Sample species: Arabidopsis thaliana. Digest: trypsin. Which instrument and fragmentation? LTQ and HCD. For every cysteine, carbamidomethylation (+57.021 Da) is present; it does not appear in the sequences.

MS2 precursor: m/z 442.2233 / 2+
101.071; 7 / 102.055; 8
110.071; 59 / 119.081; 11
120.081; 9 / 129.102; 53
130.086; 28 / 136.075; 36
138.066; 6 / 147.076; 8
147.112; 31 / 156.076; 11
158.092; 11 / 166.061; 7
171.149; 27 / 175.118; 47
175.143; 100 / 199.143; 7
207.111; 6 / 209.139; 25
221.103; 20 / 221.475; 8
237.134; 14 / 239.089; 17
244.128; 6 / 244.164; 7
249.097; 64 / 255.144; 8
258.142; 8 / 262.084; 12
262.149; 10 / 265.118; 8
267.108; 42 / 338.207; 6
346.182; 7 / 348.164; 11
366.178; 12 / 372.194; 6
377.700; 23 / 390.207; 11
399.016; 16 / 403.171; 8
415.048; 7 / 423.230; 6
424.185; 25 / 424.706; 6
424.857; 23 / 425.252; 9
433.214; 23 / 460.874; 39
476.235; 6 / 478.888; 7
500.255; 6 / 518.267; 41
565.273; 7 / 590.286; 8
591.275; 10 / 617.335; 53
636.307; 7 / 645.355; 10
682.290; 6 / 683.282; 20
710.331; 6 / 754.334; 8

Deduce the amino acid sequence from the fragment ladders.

The precursor's neutral mass is 882.432 Da, given m/z 442.2233 and charge 2+.

The y series is read from the C-terminus and starts from water plus a proton (19.018):
y1 175.118: +156.100 = R
y2 262.149: +87.031 = S
y3 390.207: +128.058 = Q
y4 518.267: +128.060 = Q
y5 617.335: +99.068 = V
Whole peptide (MH+) minus the last y ion: 266.10 = tentatively E + H, order unknown

Start at 1.007 (a proton) and follow the b series from the N-terminus:
b2 267.108: +266.101 = tentatively E + H, order unknown
b3 366.178: +99.070 = V

Putting the steps together: (266.101 Da)VQQSR. This is not a full sequence.

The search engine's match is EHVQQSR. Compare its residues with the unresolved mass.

266.101 = EH (calculated 266.102)
Total: 882.431 Da calculated, 882.432 Da from the precursor.

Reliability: 99%
Peak labels:
- 101.071: imm. Q
- 102.055: a1
- 110.071: imm. H
- 158.092: y1-NH3
- 175.118: y1
- 249.097: b2-H2O
- 262.149: y2
- 267.108: b2
- 348.164: b3-H2O
- 366.178: b3
- 372.194: y3-H2O
- 377.700: y6++
- 390.207: y3
- 433.214: p-H2O++
- 500.255: y4-H2O
- 518.267: y4
- 617.335: y5